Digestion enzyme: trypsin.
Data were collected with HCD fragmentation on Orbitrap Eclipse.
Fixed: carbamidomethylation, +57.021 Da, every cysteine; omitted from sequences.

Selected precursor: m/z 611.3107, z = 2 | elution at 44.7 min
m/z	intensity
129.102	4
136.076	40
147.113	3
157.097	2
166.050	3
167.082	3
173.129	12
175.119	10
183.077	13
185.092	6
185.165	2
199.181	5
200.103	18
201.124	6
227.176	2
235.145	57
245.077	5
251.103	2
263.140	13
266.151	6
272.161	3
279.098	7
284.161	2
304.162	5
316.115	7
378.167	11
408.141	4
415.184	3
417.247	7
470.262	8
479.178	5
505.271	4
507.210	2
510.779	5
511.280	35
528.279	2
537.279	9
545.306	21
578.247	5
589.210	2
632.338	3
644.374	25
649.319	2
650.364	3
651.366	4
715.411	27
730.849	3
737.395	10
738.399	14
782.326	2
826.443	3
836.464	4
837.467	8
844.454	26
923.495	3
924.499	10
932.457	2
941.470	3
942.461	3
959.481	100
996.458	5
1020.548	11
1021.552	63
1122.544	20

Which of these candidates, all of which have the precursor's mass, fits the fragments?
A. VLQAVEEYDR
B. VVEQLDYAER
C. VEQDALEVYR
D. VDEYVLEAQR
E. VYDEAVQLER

The answer is E. b and y ions with a match: 3 for A, 3 for B, 2 for C, 4 for D and 13 for E.

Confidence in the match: 99%
Annotation:
175.119 → y1
304.162 → y2
417.247 → y3
545.306 → y4
644.374 → y5
715.411 → y6
844.454 → y7
959.481 → y8
1122.544 → y9
263.140 → b2
378.167 → b3
507.210 → b4
578.247 → b5
528.279 → y4-NH3
826.443 → y7-H2O
941.470 → y8-H2O
942.461 → y8-NH3
235.145 → a2
245.077 → internal DE
251.103 → internal YD-CO
279.098 → internal YD
316.115 → internal DEA
408.141 → internal YDE
415.184 → internal DEAV
470.262 → internal VQLE
479.178 → internal YDEA
136.076 → immonium Y
Another precursor seems to contribute: AQPSVSLGAAYR [z=2] - b2 200.103, y5 537.279, y6 650.364, y7 737.395, y8 836.464, y9 923.495, y10 1020.548